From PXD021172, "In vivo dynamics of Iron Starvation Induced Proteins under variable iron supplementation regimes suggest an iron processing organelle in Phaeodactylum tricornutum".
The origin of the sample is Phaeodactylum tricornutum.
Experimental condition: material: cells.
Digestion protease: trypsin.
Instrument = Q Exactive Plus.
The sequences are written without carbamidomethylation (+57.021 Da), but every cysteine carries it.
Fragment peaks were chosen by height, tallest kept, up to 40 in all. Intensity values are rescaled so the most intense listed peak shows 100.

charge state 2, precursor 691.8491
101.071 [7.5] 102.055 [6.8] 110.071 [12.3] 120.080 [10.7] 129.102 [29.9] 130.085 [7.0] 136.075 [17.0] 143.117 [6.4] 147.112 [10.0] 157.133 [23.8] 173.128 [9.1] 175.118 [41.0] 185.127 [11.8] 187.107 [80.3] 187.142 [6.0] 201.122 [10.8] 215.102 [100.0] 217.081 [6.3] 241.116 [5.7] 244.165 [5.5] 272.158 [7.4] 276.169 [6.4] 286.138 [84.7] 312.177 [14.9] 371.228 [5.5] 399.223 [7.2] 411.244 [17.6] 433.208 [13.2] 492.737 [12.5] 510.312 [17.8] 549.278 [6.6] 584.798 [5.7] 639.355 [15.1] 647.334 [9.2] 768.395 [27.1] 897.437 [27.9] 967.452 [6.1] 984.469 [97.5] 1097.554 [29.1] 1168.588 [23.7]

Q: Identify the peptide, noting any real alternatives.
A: DVALSEEEVVHR
Posterior probability: 99%
Next best: -

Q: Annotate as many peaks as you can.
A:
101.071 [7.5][?] 102.055 [6.8][E immonium] 110.071 [12.3][H immonium] 120.080 [10.7][?] 129.102 [29.9][?] 130.085 [7.0][?] 136.075 [17.0][?] 143.117 [6.4][?] 147.112 [10.0][?] 157.133 [23.8][internal-AL-CO] 173.128 [9.1][internal-LS-CO] 175.118 [41.0][y1] 185.127 [11.8][internal-AL] 187.107 [80.3][a2] 187.142 [6.0][?] 201.122 [10.8][internal-LS] 215.102 [100.0][b2] 217.081 [6.3][internal-SE] 241.116 [5.7][?] 244.165 [5.5][?] 272.158 [7.4][internal-ALS] 276.169 [6.4][?] 286.138 [84.7][b3] 312.177 [14.9][y2] 371.228 [5.5][a4] 399.223 [7.2][b4] 411.244 [17.6][y3] 433.208 [13.2][?] 492.737 [12.5][y8^2] 510.312 [17.8][y4] 549.278 [6.6][y9^2] 584.798 [5.7][y10^2] 639.355 [15.1][y5] 647.334 [9.2][?] 768.395 [27.1][y6] 897.437 [27.9][y7] 967.452 [6.1][?] 984.469 [97.5][y8] 1097.554 [29.1][y9] 1168.588 [23.7][y10]

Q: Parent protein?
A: Small ribosomal subunit protein uS10 domain-containing protein (PHATRDRAFT_51291, B7GED8), residues 10 to 21.